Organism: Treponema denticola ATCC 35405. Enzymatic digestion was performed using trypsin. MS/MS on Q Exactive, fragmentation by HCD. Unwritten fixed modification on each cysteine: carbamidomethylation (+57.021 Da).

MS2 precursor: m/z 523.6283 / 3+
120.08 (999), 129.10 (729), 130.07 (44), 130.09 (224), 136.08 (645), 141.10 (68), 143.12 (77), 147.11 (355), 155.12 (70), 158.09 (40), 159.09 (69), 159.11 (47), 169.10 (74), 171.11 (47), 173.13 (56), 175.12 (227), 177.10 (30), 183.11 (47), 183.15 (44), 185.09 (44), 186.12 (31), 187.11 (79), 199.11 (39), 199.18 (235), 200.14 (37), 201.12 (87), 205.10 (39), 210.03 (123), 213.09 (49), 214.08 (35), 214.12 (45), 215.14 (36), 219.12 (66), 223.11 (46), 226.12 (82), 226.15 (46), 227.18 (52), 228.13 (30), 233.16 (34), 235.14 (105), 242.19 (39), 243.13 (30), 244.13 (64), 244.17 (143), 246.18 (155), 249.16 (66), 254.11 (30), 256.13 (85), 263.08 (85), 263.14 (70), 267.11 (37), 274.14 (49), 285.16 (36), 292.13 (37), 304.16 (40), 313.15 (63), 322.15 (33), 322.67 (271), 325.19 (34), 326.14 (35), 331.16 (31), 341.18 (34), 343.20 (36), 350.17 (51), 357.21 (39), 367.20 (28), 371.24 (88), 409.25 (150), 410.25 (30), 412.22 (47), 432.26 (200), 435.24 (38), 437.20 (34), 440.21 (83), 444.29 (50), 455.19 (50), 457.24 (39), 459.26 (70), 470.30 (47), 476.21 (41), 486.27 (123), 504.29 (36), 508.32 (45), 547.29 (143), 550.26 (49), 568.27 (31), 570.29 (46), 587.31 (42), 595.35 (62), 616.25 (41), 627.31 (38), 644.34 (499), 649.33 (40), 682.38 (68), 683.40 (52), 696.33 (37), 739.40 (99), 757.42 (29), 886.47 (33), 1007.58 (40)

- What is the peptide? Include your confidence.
  1. IIKDVNFGSSVYVK [almost certain]

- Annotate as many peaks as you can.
  120.08 → imm. F
129.10 → y1-H2O
130.09 → y1-NH3
136.08 → imm. Y
147.11 → y1
199.18 → a2
227.18 → b2
246.18 → y2
256.13 → int(SSV-H2O)
274.14 → int(SSV)
292.13 → int(FGS)
331.16 → int(GSSV)
343.20 → int(KDV)
350.17 → int(SVY)
357.21 → int(IKD)
409.25 → y3
437.20 → int(SSVY)
457.24 → int(KDVN)
470.30 → b4
476.21 → int(DVNF)
508.32 → y4
595.35 → y5
682.38 → y6
683.40 → b6
739.40 → y7
886.47 → y8